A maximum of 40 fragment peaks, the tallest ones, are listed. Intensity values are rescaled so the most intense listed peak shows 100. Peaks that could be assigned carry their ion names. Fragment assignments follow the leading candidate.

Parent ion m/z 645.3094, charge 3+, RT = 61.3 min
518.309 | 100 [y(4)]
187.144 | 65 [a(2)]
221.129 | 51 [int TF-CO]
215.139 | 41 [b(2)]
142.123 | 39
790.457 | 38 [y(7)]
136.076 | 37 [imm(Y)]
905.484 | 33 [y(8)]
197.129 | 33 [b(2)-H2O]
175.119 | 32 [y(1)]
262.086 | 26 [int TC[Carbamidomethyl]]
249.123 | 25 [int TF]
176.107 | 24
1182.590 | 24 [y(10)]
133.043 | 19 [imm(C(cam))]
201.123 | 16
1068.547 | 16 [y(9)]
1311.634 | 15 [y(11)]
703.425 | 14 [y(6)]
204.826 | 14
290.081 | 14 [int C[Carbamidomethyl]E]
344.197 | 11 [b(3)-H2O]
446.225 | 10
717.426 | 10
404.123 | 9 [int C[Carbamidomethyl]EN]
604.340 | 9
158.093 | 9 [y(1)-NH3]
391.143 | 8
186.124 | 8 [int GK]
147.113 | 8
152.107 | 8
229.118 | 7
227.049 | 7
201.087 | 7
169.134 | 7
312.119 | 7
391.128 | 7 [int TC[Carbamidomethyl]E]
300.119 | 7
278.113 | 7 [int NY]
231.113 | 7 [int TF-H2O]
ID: ITFTC[Carbamidomethyl]ENYDSGKPFVR, firm, 99%
PTMs: carbamidomethylation on C5
Chemical formula: C86H128N22O27S
Error: +1.2 ppm
Matched intensity: 77%
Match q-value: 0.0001
Neutral mass: 1932.906 Da

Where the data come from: The protein sample was treated with trypsin for digestion. Analysis was carried out on Q Exactive.